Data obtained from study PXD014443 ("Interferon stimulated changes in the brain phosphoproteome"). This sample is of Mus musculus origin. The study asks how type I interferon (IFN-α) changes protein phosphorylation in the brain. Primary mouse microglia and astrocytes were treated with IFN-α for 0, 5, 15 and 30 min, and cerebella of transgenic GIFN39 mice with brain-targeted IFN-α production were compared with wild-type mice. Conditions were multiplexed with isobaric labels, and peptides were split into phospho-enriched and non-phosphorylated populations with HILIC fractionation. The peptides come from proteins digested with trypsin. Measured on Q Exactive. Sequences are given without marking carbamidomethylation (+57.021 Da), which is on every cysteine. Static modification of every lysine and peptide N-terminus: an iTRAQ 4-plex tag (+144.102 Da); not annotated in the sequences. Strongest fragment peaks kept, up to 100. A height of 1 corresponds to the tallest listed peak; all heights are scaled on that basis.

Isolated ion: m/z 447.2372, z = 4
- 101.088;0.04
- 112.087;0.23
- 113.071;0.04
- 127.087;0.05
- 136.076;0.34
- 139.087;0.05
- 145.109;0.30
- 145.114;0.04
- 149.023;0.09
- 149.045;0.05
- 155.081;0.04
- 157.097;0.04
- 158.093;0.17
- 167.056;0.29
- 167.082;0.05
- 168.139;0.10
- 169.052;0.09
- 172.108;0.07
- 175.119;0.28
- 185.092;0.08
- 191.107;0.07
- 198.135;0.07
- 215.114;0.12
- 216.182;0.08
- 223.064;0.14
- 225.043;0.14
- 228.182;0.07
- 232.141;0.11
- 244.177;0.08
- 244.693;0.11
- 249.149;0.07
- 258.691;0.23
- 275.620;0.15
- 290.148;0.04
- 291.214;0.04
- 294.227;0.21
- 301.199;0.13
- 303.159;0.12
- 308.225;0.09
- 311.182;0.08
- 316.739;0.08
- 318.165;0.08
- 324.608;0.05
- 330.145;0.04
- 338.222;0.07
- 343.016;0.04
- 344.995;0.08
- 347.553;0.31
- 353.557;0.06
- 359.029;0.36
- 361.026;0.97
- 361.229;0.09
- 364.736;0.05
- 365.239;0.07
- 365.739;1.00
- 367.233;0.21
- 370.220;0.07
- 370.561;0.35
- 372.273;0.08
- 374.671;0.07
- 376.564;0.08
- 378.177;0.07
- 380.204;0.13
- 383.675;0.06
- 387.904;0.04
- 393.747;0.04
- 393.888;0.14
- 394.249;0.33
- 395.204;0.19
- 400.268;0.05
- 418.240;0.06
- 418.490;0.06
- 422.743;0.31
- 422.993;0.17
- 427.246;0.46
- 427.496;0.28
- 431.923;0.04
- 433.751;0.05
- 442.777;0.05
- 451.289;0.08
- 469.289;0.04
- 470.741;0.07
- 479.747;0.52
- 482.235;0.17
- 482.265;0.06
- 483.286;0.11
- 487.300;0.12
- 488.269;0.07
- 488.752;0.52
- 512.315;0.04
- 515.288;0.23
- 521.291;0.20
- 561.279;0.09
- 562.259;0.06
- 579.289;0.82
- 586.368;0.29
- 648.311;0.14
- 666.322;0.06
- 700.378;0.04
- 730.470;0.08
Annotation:
175.119: y1
232.141: y2
395.204: y3
482.235: y4
579.289: y5
290.148: y5^2+
244.177: b1
258.691: b2^2+
308.225: b3^2+
730.470: b4
365.739: b4^2+
394.249: b5^2+
442.777: b6^2+
347.553: b7^3+
158.093: y1-NH3
215.114: y2-NH3
378.177: y3-NH3
561.279: y5-H2O
562.259: y5-NH3
648.311: y6-H3PO4
479.747: y9-H3PO4^2+
512.315: b7-NH3^2+
216.182: a1
422.743: prec-H3PO4^4+
311.182: internal GPR
487.300: internal KVD
112.087: immonium R-NH3
136.076: immonium Y
145.109: tag ion
422.993: prec-H3PO4^4+ iso1
Leading candidate: VKVDGPRS[Phospho]PSYGR
Confidence: 0.99
Modified residues: phosphorylation on S8; Formula: C69[13C]6H125N22[15N]2O24P; Monoisotopic mass: 1784.9178 Da; Error: +1.0 ppm; Share of listed intensity explained: 44%; Source protein: Serine/arginine-rich splicing factor 1 (Srsf1, Q6PDM2); Organism: Mus musculus